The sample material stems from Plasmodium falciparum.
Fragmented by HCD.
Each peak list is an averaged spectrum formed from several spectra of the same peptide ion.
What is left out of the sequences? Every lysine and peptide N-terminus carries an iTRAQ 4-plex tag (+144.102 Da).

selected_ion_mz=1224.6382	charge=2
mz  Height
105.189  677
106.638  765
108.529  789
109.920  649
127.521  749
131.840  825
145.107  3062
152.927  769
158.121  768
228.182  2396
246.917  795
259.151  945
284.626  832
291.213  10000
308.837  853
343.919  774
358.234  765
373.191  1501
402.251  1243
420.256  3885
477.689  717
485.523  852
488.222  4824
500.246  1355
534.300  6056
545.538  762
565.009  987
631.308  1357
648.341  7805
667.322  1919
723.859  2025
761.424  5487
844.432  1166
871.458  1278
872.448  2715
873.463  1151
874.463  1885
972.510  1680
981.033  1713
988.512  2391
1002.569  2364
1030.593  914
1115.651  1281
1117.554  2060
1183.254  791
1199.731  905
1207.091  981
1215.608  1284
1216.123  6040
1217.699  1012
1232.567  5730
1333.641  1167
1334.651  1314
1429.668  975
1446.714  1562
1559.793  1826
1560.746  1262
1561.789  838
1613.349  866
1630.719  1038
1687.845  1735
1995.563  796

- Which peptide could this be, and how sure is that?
  * NNDNKNEDTLLQLNNEK | very high, 99%

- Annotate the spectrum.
  - 291.213: y1 +K
- 420.256: y2 +E
- 534.300: y3 +N
- 648.341: y4 +N
- 761.424: y5 +L
- 1002.569: y7 +LQ
- 1115.651: y8 +L
- 981.033: y14(2+)
- 259.151: b1 +N
- 373.191: b2 +N
- 488.222: b3 +D
- 874.463: b5 +NK
- 988.512: b6 +N
- 1117.554: b7 +E
- 1232.567: b8 +D
- 1333.641: b9 +T
- 667.322: b9(2+)
- 1446.714: b10 +L
- 723.859: b10(2+)
- 1559.793: b11 +L
- 1687.845: b12 +Q
- 844.432: b12(2+)
- 402.251: y2-H2O
- 631.308: y4-NH3
- 871.458: y6-H2O
- 872.448: y6-NH3
- 972.510: y14-NH3(2+)
- 1429.668: b10-NH3
- 1215.608: precursor-H2O(2+)
- 1216.123: precursor-NH3(2+)
- 145.107: whole tag
- 873.463: y6-NH3 13C
- 1334.651: b9 13C

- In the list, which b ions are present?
  b1, b2, b3, b5, b6, b7, b8, b9, b10, b11 and b12.

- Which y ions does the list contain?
  y1, y2, y3, y4, y5, y7, y8 and y14.